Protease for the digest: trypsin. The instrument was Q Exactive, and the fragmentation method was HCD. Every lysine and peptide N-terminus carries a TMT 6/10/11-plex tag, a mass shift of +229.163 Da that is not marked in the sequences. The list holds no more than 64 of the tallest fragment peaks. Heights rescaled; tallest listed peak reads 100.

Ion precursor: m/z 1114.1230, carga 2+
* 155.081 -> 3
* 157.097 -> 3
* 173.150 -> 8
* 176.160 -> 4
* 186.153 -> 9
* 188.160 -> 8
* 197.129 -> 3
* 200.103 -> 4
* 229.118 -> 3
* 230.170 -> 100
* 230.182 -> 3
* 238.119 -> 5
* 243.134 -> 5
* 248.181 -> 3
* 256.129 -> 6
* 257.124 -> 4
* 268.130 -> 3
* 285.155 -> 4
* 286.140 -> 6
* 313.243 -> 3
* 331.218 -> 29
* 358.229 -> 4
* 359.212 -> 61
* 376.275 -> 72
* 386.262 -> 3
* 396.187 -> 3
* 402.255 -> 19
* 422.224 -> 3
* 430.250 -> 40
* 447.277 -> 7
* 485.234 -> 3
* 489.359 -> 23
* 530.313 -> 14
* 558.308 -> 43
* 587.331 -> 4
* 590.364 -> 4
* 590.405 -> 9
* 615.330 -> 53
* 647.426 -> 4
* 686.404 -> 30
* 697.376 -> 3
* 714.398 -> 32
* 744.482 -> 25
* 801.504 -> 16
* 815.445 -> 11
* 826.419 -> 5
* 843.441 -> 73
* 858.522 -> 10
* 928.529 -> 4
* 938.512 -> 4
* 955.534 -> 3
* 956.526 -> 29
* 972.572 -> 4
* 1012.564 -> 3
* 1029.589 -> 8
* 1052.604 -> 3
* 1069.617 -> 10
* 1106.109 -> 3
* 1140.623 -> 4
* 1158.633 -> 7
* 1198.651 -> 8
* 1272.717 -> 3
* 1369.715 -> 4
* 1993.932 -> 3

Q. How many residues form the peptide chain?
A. 18 amino acid residues.

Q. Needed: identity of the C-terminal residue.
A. K = lysine.

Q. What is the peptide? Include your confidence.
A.
1) EAQGVEIIEGNGGPGTIK, probability 0.99

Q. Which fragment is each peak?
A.
376.275: y1
489.359: y2
590.405: y3
647.426: y4
744.482: y5
801.504: y6
858.522: y7
972.572: y8
1029.589: y9
1158.633: y10
359.212: b1
430.250: b2
558.308: b3
615.330: b4
714.398: b5
843.441: b6
956.526: b7
1069.617: b8
1198.651: b9
1369.715: b11
955.534: y8-17
1012.564: y9-17
1140.623: y10-18
697.376: b5-17
826.419: b6-17
938.512: b7-18
331.218: a1
402.255: a2
530.313: a3
587.331: a4
686.404: a5
815.445: a6
928.529: a7
155.081: int. GP
157.097: int. GV
200.103: int. AQ
229.118: int. VE
238.119: int. PGT-18
243.134: int. EI
256.129: int. PGT
257.124: int. AQG
268.130: int. GVE-18
285.155: int. QGV
286.140: int. GVE
230.170: tag ion

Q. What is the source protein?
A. ABA-responsive protein ABR17 (Q06931, Pisum sativum), residues 37 to 54; the same sequence is also encoded elsewhere (other genes: 1).

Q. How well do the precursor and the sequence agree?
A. The theoretical m/z is 1114.1204, which gives an error of +2.4 ppm.

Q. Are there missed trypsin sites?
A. There are none.

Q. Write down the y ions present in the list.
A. y1, y2, y3, y4, y5, y6, y7, y8, y9 and y10.